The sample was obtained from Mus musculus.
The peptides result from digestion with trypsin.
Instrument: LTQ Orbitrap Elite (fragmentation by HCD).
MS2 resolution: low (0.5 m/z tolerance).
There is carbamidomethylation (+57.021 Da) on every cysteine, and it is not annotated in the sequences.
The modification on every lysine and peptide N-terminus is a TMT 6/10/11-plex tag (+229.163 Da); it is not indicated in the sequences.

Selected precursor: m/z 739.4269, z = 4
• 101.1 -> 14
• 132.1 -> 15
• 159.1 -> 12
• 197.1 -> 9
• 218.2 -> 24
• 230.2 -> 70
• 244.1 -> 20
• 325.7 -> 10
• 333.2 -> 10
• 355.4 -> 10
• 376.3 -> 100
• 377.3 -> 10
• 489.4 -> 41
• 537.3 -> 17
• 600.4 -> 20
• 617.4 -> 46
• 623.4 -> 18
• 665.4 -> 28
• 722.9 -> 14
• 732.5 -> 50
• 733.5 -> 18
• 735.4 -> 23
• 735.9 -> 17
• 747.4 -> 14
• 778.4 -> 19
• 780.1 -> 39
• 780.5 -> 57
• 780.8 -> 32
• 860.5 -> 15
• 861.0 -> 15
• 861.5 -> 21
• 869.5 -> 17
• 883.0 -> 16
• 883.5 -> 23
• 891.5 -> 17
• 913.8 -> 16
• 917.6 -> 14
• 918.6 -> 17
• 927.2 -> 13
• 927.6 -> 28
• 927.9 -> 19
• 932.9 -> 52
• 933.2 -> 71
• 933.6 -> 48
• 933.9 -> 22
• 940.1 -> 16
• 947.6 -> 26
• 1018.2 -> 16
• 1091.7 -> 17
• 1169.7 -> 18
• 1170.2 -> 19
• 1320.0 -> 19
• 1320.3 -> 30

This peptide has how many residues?
20 amino acid residues.

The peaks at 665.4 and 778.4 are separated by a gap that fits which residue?
The match is leucine or isoleucine (L/I): gap 113.0, residue mass 113.1.

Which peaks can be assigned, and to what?
y1 376.3, b17^3 780.5, y4 732.5, y3 617.4, y2 489.4, b3 665.4, y6 947.6, y13^2 861.5, y3-17 600.4, b4 778.4, b17^2 1169.7, y4 isotope 733.5, b5 or b12^2 891.5, b2 537.3, y5 860.5, W immonium 159.1, b3^2 333.2

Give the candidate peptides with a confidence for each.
{"FCQLLWRPRPPTLLSQDQIK": 0.99}

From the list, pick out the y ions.
y1, y2, y3, y4, y5, y6 and y13.